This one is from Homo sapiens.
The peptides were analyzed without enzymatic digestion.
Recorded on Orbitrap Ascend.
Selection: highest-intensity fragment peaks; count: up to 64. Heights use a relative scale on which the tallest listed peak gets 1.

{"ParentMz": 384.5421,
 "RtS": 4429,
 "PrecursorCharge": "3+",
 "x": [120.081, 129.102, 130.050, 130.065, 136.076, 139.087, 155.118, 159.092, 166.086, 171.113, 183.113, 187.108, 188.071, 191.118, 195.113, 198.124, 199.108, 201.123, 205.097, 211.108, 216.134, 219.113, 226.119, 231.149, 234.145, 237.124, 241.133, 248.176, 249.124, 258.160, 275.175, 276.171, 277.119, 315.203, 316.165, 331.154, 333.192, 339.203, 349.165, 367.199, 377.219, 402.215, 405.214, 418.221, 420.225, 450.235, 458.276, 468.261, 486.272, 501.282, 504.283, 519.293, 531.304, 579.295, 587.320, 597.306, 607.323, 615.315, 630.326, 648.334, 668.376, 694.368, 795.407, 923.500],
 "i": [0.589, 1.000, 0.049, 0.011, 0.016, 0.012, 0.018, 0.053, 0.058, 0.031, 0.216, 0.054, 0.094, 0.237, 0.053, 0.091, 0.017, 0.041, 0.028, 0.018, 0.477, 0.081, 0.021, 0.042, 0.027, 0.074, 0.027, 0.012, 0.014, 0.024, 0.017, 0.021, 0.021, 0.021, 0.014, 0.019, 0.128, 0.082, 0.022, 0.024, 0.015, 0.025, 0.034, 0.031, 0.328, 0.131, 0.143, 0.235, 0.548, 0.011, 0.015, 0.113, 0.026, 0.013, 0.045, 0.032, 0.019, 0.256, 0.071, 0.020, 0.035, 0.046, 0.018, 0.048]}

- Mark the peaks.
    205.097 y1
  333.192 y2
  420.225 y3
  519.293 y4
  648.334 y5
  795.407 y6
  923.500 y7
  504.283 b4
  316.165 y2-NH3
  402.215 y3-H2O
  501.282 y4-H2O
  630.326 y5-H2O
  211.108 b2-H2O
  339.203 b3-H2O
  486.272 b4-H2O
  615.315 b5-H2O
  201.123 a2
  315.203 internal-VSK
  405.214 internal-KFE
  120.081 immonium F
  159.092 immonium W

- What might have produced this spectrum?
  1. EVKFEVSKW: 99%

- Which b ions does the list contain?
  b4.